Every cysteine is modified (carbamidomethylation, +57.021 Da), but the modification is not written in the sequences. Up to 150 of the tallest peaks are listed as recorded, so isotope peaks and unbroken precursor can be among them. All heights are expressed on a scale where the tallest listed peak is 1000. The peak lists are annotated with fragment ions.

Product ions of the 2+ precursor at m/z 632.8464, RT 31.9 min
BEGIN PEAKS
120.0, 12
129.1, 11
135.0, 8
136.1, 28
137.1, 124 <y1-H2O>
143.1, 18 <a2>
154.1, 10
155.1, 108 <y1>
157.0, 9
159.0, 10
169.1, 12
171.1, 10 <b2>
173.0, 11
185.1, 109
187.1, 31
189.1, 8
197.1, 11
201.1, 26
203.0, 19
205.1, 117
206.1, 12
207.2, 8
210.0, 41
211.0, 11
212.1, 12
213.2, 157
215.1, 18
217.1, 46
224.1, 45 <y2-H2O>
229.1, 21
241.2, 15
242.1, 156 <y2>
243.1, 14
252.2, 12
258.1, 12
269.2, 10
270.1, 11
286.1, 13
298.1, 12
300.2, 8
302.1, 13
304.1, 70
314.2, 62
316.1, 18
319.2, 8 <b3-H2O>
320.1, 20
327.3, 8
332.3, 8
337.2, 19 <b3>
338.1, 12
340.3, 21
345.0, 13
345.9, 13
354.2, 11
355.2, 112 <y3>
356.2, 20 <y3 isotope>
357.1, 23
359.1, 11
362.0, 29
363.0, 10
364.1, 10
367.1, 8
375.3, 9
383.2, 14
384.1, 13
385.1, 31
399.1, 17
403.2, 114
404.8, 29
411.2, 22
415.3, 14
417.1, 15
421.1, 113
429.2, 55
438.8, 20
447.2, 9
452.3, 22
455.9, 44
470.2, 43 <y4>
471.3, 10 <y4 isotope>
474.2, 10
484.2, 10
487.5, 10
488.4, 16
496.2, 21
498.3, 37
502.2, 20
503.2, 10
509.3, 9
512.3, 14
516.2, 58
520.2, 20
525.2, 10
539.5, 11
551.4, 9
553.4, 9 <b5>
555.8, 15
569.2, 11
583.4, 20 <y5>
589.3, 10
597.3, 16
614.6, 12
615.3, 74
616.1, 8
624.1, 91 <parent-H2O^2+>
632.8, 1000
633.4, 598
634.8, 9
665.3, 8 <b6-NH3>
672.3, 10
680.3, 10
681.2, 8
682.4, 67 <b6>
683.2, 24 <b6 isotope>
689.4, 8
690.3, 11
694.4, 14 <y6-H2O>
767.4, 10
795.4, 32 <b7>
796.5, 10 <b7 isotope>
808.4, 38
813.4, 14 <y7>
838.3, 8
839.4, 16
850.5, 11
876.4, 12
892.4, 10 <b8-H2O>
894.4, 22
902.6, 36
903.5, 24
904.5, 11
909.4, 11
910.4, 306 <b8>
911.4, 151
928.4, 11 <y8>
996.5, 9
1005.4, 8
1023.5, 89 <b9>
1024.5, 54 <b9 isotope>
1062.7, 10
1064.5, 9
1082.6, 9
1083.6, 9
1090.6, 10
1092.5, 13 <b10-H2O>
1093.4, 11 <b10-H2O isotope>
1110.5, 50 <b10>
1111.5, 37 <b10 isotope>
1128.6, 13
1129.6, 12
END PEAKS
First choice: GLR(+10.01)DTEIDLSK(+8.01) [firm, 99%]
Mods: a heavy SILAC label on R3 and a heavy SILAC label on K11 | Molecular formula: C40[13C]12H91N9[15N]6O20 | Calculated mass: 1263.6789 Da | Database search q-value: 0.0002 | Source protein: Very-long-chain enoyl-CoA reductase (TSC13, Q99190) | Position in protein: 11-21 | Taxon: Saccharomyces cerevisiae | Precursor neutral mass: 1263.678 Da | Order not fixed by the main ion series: G1-L2

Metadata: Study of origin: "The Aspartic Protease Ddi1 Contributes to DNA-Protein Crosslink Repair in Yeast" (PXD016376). The sample originates from Saccharomyces cerevisiae. Conditions of this sample: material: chromatin fraction. The protease here was trypsin. Acquired on Orbitrap Fusion with HCD. Fragments were measured at unit resolution, so match them within 0.5 m/z.